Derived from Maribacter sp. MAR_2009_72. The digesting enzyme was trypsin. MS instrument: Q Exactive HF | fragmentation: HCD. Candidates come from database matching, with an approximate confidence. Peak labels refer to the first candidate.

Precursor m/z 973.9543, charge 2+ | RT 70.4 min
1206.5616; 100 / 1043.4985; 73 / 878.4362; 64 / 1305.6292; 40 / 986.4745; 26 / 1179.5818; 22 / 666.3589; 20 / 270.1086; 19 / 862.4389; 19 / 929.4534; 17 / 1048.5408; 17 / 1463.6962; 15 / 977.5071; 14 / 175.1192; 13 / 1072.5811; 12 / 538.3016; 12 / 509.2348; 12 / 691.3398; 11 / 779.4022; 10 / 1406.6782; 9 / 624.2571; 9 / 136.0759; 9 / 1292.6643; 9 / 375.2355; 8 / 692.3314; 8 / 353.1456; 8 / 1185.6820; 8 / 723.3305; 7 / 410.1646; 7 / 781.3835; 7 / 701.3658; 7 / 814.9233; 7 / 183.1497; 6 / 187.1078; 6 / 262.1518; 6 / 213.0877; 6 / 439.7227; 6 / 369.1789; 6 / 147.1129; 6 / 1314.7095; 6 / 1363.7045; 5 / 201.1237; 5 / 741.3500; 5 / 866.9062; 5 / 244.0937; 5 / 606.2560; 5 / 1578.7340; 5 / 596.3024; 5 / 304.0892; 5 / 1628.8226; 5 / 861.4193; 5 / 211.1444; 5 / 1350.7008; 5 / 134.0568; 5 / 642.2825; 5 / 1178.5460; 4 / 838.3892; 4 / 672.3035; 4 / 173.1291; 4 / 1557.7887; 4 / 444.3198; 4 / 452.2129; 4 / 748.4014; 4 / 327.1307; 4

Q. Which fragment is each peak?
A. 175.1192 y1 | 262.1518 y2 | 375.2355 y3 | 538.3016 y4 | 701.3658 y5 | 929.4534 y7 | 986.4745 y8 | 1043.4985 y9 | 1206.5616 y10 | 1305.6292 y11 | 1406.6782 y12 | 1463.6962 y13 | 1578.7340 y14 | 838.3892 y15++ | 866.9062 y16++ | 369.1789 b4 | 642.2825 b7 | 741.3500 b8 | 624.2571 b7-H2O | 723.3305 b8-H2O | 187.1078 a2 | 173.1291 int. TV-CO | 201.1237 int. TV | 213.0877 int. PD | 270.1086 int. GPD | 327.1307 int. GPDG | 136.0759 Imm-Y

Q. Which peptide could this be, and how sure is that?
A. DVGPDGTVYGGPMYYLSR
Est. probability: 99%
Likely co-fragmented peptide: TFRETLNPILENEAIMAVPDQYSIR (3+), giving 666.3589 y5 | 748.4014 b6 | 781.3835 y6 | 862.4389 b7 | 878.4362 y7 | 977.5071 y8 | 1048.5408 y9 | 1072.5811 b9 | 1179.5818 y10 | 1292.6643 y11 | 1314.7095 b11 | 1363.7045 y12 | 1557.7887 b13 | 1628.8226 b14